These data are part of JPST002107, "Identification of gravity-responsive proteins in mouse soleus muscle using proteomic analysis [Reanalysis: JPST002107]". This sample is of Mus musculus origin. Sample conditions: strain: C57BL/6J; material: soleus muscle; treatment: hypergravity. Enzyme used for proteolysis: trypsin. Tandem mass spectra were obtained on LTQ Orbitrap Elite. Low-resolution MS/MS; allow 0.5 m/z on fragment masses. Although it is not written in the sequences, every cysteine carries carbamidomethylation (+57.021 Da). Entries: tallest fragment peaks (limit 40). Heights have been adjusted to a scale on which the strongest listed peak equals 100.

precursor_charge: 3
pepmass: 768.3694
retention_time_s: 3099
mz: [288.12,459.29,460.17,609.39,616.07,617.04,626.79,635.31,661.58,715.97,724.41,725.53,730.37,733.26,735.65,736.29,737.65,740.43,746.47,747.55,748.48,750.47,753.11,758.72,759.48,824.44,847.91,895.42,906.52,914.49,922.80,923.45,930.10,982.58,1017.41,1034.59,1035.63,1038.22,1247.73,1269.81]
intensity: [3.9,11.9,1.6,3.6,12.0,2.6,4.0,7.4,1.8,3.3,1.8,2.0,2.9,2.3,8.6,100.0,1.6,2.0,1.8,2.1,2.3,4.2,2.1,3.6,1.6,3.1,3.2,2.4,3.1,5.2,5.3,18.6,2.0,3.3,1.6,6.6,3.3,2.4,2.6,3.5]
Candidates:
#1 DIKHDPSLQPW[+3.9949]SASYDPGSAK [85%]
Mods: oxidation to kynurenine on W11
Chemical formula: C101H151N27O35
Monoisotopic mass: 2302.0866 Da
Share of listed intensity explained: 26%
Organism: Mus musculus
Precursor neutral mass: 2302.086 Da
Residues whose order the peaks leave open: D1-I2, K3-D5, P6-L8, P10-W11, S14-D16, P17-K21
Peak annotations: 459.29 = y5 | 824.44 = y8 +SYD | 895.42 = y9 +A | 982.58 = y10 +S | 635.31 = y12²⁺ +PW[+3.9949] | 847.91 = y16²⁺ | 1038.22 = y19²⁺ +KHD | 609.39 = b5 | 906.52 = b8 +PSL | 1034.59 = b9 +Q | 740.43 = b13²⁺ | 616.07 = b16³⁺ +SYD | 460.17 = y5 M+1 | 1035.63 = b9 M+1